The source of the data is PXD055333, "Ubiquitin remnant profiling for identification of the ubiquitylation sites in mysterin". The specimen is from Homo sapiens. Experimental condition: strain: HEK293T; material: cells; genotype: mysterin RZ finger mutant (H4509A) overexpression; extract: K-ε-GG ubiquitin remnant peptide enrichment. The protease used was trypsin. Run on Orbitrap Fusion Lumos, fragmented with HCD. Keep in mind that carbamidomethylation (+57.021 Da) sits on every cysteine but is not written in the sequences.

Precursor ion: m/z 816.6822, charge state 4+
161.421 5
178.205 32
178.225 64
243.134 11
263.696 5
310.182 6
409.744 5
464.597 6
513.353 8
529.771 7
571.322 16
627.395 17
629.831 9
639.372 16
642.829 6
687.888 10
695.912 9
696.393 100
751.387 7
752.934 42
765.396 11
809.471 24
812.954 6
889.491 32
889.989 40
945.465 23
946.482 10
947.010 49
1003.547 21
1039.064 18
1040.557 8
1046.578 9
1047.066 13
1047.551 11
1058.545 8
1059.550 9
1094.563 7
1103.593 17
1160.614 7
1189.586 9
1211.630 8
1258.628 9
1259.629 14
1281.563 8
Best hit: KDGNASGTTLLEALDCILPPTRPTDK[+114.0429]PLR - 0.90
PTMs: a diglycine remnant of ubiquitin on K26; Formula: C139H235N41O47S; Theoretical neutral mass: 3262.6980 Da; Explained intensity: 57%; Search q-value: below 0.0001; Neutral mass: 3262.700 Da
Peak identities:
internal LE: 243.134
y11+++: 464.597
y4: 627.395
y11++: 696.393
y12++: 752.934
y13++: 809.471
y14++: 889.491
y14++ M+1: 889.989
b10: 945.465
y15++: 947.010
y16++: 1003.547
y17++: 1039.064
b11: 1058.545
b11 M+1: 1059.550
y18++: 1103.593
b13: 1258.628